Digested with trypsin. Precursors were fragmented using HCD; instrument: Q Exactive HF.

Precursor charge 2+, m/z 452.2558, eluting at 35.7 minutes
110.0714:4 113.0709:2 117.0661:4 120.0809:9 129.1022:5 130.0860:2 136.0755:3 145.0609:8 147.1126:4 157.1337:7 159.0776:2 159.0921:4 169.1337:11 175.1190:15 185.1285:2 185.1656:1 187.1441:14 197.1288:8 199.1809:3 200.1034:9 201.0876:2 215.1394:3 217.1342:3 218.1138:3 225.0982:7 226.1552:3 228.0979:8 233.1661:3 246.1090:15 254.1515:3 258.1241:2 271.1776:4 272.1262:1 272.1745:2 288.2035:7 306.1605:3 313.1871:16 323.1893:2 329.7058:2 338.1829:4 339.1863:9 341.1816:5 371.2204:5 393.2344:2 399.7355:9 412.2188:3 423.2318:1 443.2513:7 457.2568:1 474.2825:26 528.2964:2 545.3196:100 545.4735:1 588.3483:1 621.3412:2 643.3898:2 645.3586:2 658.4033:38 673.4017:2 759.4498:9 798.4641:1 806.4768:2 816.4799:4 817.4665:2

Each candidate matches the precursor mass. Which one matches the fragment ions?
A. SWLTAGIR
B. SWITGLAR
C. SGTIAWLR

Candidate C. b and y ions that find a matching peak: 3 for A, 2 for B and 10 for C.

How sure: confident
Peak assignments: 117.0661 (a2) | 145.0609 (b2) | 157.1337 (internal IA-CO) | 159.0776 (internal GT) | 159.0921 (immonium W) | 175.1190 (y1) | 185.1285 (internal IA) | 187.1441 (internal TI-CO) | 197.1288 (internal TI-H2O) | 215.1394 (internal TI) | 218.1138 (a3) | 228.0979 (b3-H2O) | 246.1090 (b3) | 258.1241 (internal AW) | 271.1776 (y2-NH3) | 288.2035 (y2) | 329.7058 (y5^2+) | 341.1816 (b4-H2O) | 371.2204 (y6-H2O^2+) | 399.7355 (y7-H2O^2+) | 412.2188 (b5-H2O) | 443.2513 (precursor-H2O^2+) | 457.2568 (y3-NH3) | 474.2825 (y3) | 528.2964 (y4-NH3) | 545.3196 (y4) | 658.4033 (y5) | 759.4498 (y6) | 798.4641 (y7-H2O) | 816.4799 (y7)